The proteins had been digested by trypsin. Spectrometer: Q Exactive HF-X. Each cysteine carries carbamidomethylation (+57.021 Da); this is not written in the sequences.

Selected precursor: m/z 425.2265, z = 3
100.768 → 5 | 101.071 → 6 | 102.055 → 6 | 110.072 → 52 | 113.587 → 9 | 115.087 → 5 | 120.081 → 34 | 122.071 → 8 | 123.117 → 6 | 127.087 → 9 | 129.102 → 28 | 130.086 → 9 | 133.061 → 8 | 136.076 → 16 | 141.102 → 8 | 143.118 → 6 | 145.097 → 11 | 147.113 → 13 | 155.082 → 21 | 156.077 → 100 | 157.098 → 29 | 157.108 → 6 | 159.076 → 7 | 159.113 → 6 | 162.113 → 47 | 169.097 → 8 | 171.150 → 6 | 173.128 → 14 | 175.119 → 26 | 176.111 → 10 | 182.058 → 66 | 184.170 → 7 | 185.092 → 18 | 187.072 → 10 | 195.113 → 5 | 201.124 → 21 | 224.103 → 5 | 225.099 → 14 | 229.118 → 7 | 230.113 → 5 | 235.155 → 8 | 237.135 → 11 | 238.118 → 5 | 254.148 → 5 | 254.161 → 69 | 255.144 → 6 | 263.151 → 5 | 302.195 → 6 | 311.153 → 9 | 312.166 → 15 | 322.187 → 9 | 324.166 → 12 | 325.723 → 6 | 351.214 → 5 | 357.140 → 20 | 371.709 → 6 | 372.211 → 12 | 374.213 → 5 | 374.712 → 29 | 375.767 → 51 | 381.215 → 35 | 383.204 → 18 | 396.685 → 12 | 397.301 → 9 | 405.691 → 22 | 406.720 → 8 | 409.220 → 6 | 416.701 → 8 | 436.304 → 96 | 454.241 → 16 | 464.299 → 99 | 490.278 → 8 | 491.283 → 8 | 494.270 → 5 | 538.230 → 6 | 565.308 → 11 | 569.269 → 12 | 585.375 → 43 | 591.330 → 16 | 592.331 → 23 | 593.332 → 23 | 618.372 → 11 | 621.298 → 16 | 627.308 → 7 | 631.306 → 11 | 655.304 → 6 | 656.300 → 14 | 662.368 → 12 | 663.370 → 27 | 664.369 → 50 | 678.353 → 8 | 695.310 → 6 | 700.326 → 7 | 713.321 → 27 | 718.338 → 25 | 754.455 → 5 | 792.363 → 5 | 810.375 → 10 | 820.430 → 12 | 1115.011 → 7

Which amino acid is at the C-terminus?
Histidine, H.

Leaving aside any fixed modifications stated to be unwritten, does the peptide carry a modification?
No, none to report.

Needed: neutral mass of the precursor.
1272.658 Da; that is (m/z − 1.00728) times 3.

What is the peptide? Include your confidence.
1. RPPIPGSDAAGVH | very high, 99%

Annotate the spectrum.
y1+ 156.077, b4+ 464.299, a4+ 436.304, b2+ 254.161, imm. H 110.072, y8+ 713.321, y9++ 405.691, internal PGSD 357.140, y4+ 383.204, y5+ 454.241, y3+ 312.166, y7+ 656.300, b8+ 820.430, y9-H2O++ 396.685, y6+ 569.269, b2-NH3+ 237.135, b6+ 618.372, y9+ 810.375, b3++ 176.111, y8-H2O+ 695.310, y2+ 255.144, y9-H2O+ 792.363, b3+ 351.214

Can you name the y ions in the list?
y1, y2, y3, y4, y5, y6, y7, y8 and y9.

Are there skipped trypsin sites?
None present.

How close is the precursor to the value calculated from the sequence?
Computed m/z 425.2264, giving +0.1 ppm error.

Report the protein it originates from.
Probable reductase (Rv1869c, P95146, Mycobacterium tuberculosis), residues 116 to 128.